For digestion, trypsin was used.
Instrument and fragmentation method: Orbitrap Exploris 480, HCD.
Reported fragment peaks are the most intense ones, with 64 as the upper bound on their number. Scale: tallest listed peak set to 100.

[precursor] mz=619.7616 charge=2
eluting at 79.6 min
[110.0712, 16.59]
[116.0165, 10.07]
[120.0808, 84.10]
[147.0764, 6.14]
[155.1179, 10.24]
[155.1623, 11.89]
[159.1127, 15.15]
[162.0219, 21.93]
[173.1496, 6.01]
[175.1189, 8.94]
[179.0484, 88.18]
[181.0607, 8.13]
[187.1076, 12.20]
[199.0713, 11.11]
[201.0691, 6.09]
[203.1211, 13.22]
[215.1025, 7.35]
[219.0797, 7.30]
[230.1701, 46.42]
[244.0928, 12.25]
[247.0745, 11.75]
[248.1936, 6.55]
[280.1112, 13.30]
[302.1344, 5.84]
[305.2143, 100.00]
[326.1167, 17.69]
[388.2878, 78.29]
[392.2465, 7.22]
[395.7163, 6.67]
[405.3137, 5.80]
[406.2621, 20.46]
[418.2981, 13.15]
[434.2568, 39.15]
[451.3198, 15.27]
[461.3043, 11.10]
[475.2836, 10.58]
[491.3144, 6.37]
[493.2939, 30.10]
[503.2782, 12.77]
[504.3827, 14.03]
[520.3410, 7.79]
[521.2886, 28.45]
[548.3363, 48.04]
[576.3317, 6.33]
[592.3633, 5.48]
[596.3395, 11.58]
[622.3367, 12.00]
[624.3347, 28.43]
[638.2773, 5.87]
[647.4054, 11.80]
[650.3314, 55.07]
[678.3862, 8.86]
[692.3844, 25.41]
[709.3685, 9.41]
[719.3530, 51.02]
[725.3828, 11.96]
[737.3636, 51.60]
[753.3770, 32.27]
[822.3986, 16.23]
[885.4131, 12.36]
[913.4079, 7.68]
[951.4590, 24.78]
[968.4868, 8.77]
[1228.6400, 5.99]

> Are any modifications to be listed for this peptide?
Yes, a TMTpro tag on the N-terminus, carbamidomethylation on C5 and carbamidomethylation on C7.

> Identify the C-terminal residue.
Cysteine [C].

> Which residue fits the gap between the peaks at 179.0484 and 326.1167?
Subtraction gives 147.0683, which matches the residue mass of phenylalanine (F) (147.0684).

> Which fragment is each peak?
179.0484: y(1) | 326.1167: y(2) | 406.2621: b(1) | 493.2939: b(2) | 624.3347: b(3) | 753.3770: b(4) | 913.4079: b(5) | 475.2836: b(2)-H2O | 596.3395: a(3) | 725.3828: a(4) | 885.4131: a(5) | 120.0808: F immonium | 305.2143: tag ion

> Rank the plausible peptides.
(tmtpro)-TSMEC(cam)FC(cam)
Match probability: 98%
Other contenders: none in contention

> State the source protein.
COMM domain-containing protein 7 (COMMD7, Q86VX2), residues 194 to 200.

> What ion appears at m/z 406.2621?
Peak m/z 406.2621 -> b(1): the first residue (T), charge 1+.